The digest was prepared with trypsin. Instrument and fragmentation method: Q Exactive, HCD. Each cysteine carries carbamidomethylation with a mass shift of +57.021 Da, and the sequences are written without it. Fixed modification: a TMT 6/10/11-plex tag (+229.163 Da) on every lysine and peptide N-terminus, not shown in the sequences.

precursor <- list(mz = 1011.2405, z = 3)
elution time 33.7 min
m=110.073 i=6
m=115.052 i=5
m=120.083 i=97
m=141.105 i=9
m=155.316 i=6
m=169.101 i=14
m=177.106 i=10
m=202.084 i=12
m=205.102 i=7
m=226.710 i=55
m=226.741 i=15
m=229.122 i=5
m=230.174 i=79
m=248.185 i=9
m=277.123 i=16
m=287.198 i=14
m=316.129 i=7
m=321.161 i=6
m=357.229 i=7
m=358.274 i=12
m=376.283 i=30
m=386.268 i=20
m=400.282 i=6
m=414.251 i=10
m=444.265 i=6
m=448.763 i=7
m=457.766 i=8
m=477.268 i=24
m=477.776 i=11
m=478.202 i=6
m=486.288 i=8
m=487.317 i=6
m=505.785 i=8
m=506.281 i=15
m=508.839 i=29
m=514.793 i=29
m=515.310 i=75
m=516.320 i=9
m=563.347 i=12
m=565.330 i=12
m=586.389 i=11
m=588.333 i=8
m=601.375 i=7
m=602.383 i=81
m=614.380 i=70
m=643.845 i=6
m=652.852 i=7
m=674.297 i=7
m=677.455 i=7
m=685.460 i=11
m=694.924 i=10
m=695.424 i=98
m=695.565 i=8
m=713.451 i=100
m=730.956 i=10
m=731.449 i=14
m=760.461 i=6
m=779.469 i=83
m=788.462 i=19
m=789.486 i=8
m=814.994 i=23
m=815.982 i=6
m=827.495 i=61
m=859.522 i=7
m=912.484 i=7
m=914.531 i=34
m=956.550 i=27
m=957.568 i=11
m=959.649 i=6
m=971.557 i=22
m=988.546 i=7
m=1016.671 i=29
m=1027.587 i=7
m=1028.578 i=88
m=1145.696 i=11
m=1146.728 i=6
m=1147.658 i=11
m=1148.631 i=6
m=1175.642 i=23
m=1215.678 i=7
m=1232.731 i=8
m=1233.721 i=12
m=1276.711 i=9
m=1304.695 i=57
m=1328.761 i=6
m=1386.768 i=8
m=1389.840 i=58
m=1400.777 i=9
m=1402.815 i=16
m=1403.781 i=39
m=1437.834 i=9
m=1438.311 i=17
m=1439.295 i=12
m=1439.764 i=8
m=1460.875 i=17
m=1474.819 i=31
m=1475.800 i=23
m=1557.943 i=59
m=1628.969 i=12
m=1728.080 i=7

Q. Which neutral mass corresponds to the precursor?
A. Neutral mass: 3030.700 Da; formula: (m/z − 1.00728) × 3.

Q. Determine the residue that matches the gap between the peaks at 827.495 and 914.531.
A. A residue mass of 87.032, that of serine (S), matches the observed gap of 87.036.

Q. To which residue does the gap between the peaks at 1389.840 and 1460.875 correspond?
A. Taking the difference yields 71.035, in agreement with alanine (A), residue mass 71.037.

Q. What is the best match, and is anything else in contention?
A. GVEVVNSGGFEVAPAPFEGKPEK
Match probability: 99%

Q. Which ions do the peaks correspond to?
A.
- internal GG, 115.052
- immonium F, 120.083
- internal AP-CO, 141.105
- internal AP, 169.101
- internal GF-CO, 177.106
- internal NS, 202.084
- internal GF, 205.102
- internal VE, 229.122
- intact tag, 230.174
- internal FE, 277.123
- b1, 287.198
- internal NSGG, 316.129
- a2, 358.274
- y1, 376.283
- b2, 386.268
- a3, 487.317
- y5²⁺, 508.839
- b3, 515.310
- b3 isotope, 516.320
- a4, 586.389
- y3, 602.383
- b4, 614.380
- a5, 685.460
- y8²⁺, 695.424
- b5, 713.451
- y10²⁺, 779.469
- internal PFEGK, 788.462
- y11²⁺, 814.994
- b6, 827.495
- b7, 914.531
- y4, 959.649
- b8, 971.557
- y5, 1016.671
- b9, 1028.578
- a10, 1147.658
- b10, 1175.642
- b20²⁺, 1215.678
- a11, 1276.711
- b11, 1304.695
- y8, 1389.840
- b12, 1403.781
- y9, 1460.875
- b13, 1474.819
- b13 isotope, 1475.800
- y10, 1557.943
- y11, 1628.969

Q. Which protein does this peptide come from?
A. Proton pump-interactor 1 (PPI1, O23144), residues 2 to 24 (not unique: other genes encoding it, 4).

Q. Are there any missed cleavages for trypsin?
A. No.

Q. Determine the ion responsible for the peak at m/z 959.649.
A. The peak at m/z 959.649 is assigned to y4, which represents the last 4 residues (KPEK), charge 1+.

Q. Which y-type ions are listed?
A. y1, y3, y4, y5, y8, y9, y10 and y11.